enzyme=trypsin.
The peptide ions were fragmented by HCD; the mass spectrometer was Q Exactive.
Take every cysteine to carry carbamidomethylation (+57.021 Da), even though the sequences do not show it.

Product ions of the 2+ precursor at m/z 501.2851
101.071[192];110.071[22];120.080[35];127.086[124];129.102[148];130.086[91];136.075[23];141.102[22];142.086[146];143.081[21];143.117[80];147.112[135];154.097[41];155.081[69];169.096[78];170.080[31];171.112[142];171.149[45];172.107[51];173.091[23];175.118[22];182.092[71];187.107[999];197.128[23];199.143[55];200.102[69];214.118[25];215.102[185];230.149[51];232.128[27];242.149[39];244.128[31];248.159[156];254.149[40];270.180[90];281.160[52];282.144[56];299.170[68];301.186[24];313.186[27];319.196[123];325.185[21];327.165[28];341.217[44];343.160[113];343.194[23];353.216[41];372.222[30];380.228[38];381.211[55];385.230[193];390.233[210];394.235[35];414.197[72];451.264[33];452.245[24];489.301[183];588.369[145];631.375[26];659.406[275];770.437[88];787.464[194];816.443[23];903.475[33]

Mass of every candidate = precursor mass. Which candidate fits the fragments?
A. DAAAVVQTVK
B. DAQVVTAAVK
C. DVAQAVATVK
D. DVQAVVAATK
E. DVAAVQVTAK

D = DVQAVVAATK.

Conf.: confident, 99%
Assignments: 187.107 (a2) | 659.406 (y7) | 390.233 (y4) | 787.464 (y8) | 385.230 (y8-H2O++) | 101.071 (imm. Q) | 215.102 (b2) | 489.301 (y5) | 248.159 (y2) | 129.102 (y1-H2O) | 588.369 (y6) | 171.112 (int. AV) | 147.112 (y1) | 319.196 (y3) | 343.160 (b3) | 130.086 (y1-NH3) | 270.180 (int. AVV) | 770.437 (y8-NH3) | 143.117 (int. AV-CO) | 414.197 (b4) | 200.102 (int. QA) | 155.081 (int. AT-H2O) | 299.170 (int. VQA) | 199.143 (int. VV) | 230.149 (y2-H2O) | 172.107 (int. QA-CO) | 171.149 (int. VV-CO) | 341.217 (int. AVVA) | 242.149 (int. VAA) | 394.235 (y8++) | 244.128 (int. AAT) | 372.222 (y4-H2O) | 301.186 (y3-H2O) | 343.194 (int. VAAT) | 173.091 (int. AT) | 143.081 (int. AA)